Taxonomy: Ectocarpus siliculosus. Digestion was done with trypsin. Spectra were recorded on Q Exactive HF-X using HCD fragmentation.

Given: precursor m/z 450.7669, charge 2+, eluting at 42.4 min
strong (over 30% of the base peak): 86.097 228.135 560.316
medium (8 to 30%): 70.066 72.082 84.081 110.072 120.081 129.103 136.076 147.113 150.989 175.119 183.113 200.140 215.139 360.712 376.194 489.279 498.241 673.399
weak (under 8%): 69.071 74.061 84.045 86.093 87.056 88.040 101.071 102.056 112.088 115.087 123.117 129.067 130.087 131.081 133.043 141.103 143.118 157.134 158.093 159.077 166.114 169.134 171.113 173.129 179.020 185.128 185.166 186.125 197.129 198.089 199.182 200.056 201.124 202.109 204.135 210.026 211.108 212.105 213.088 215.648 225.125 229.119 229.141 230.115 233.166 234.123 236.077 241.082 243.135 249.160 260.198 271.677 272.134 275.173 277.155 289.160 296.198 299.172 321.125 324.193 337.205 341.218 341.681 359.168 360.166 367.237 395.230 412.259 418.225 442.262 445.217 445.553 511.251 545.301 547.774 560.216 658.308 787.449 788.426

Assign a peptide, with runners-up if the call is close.
INIAISGGR (99%)

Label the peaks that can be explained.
{"86.097": "immonium L/I", "87.056": "immonium N", "112.088": "immonium R-NH3", "157.134": "internal IA-CO", "158.093": "y1-NH3", "173.129": "internal IS-CO", "175.119": "y1", "183.113": "internal IS-H2O", "185.128": "internal IA", "200.140": "a2", "201.124": "internal IS", "211.108": "b2-NH3", "228.135": "b2", "272.134": "y3-NH3", "289.160": "y3", "299.172": "internal NIA", "324.193": "b3-NH3", "337.205": "y7 2+", "341.218": "b3", "359.168": "y4-NH3", "376.194": "y4", "395.230": "b4-NH3", "412.259": "b4", "489.279": "y5", "560.316": "y6", "673.399": "y7", "787.449": "y8"}

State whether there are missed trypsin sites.
None.

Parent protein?
Ferredoxin--nitrite reductase, chloroplastic (Esi_0003_0129, D7FVZ4), residues 303 to 311.

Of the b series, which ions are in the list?
b2, b3 and b4.